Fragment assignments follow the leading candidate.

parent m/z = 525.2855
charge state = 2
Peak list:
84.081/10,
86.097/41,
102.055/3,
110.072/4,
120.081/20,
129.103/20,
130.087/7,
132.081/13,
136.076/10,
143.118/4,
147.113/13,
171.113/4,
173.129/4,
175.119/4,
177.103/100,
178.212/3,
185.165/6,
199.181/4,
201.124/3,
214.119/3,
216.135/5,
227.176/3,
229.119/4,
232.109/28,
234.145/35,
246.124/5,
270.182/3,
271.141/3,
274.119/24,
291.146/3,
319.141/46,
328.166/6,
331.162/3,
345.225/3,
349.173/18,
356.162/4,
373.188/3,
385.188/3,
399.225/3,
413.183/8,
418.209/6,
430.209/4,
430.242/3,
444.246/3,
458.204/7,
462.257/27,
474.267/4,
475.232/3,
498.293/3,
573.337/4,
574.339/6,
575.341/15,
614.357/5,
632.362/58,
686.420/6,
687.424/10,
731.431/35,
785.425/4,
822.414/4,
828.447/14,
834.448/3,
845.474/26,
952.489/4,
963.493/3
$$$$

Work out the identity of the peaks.
y1 = 147.113; y5 = 632.362; y6 = 731.431; y7 = 845.474; b3 = 319.141; b4 = 418.209; y1-H2O = 129.103; y1-NH3 = 130.087; y5-H2O = 614.357; y7-NH3 = 828.447; a2 = 177.103; a3 = 291.146; internal VE-CO = 201.124; internal NV = 214.119; internal VE = 229.119; internal GNV = 271.141; imm. K-NH3 = 84.081; imm. L/I = 86.097; imm. E = 102.055; imm. F = 120.081

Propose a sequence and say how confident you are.
- FGNVEKIN[Deamidated]K (0.99)

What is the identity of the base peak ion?
The m/z 177.103 peak is a2, meaning the first 2 residues (FG), charge 1+, minus CO.

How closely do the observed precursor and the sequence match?
m/z (calc) = 525.2849; error = +1.1 ppm.

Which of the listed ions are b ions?
b3 and b4.

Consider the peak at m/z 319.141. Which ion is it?
The ion b3 gives the peak at m/z 319.141; it corresponds to the first 3 residues (FGN), charge 1+.